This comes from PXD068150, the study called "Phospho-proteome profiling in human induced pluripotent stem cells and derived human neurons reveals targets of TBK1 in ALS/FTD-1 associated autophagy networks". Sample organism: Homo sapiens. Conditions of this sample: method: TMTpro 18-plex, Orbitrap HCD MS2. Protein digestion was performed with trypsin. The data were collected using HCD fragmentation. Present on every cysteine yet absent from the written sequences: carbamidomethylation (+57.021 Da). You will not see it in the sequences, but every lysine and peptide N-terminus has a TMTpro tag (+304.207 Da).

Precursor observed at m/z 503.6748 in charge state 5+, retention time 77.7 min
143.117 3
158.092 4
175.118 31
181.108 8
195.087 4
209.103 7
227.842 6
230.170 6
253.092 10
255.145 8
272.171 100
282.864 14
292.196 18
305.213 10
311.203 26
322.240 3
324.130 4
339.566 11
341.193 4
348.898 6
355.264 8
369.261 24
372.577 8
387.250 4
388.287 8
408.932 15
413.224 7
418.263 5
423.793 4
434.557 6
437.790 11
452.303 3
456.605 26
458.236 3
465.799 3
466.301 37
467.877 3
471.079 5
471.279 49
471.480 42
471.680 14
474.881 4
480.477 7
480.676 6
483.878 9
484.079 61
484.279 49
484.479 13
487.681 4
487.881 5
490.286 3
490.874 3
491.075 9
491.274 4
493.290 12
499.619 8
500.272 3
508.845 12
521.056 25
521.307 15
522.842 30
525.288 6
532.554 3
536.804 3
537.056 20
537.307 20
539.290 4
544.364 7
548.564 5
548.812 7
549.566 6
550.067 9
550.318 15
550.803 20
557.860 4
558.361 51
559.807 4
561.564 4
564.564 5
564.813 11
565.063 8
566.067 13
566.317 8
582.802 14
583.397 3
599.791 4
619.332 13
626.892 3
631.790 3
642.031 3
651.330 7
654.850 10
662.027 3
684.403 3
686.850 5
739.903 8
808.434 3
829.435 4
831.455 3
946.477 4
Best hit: KHGLAHDEM[Oxidation]KS[Phospho]PR, probability 0.99
Modified residues: oxidation on M9 and phosphorylation on S11
Molecular formula: C87[13C]21H180N25[15N]6O32PS
Theoretical neutral mass: 2513.3396 Da
Bond coverage: 10 of 12
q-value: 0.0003
Source protein: Thyroid hormone receptor-associated protein 3 (THRAP3, Q9Y2W1)
Taxon: Homo sapiens
Observed mass: 2513.338 Da
Peak annotations:
m/z 272.171: y2
m/z 484.079: precursor-H3PO4^5
m/z 558.361: b5++
m/z 484.279: precursor-H3PO4^5 isotope
m/z 466.301: b3++
m/z 175.118: y1
m/z 522.842: b4++
m/z 456.605: b7+++
m/z 311.203: b3+++
m/z 369.261: b1++
m/z 292.196: b2+++
m/z 582.802: y7-H3PO4++
m/z 484.479: precursor-H3PO4^5 2nd isotope
m/z 437.790: b2++
m/z 305.213: tag ion
m/z 253.092: HD internal
m/z 491.075: precursor-CH4SO^5 isotope
m/z 499.619: b8+++
m/z 255.145: y2-NH3
m/z 372.577: b5+++
m/z 181.108: AH-CO internal
m/z 651.330: y8-H3PO4++
m/z 209.103: AH internal
m/z 348.898: b4+++
m/z 525.288: y6-H3PO4++
m/z 686.850: y9-H3PO4++
m/z 418.263: b6+++
m/z 491.274: precursor-CH4SO^5 2nd isotope
m/z 195.087: HG internal
m/z 599.791: y7-CH4SO++
m/z 387.250: y4-H3PO4++
m/z 341.193: y3-H3PO4
m/z 324.130: AHD internal
m/z 158.092: y1-NH3
m/z 684.403: b7++
m/z 490.874: precursor-CH4SO^5
m/z 631.790: y7++
m/z 626.892: b6++
m/z 500.272: precursor-NH3^5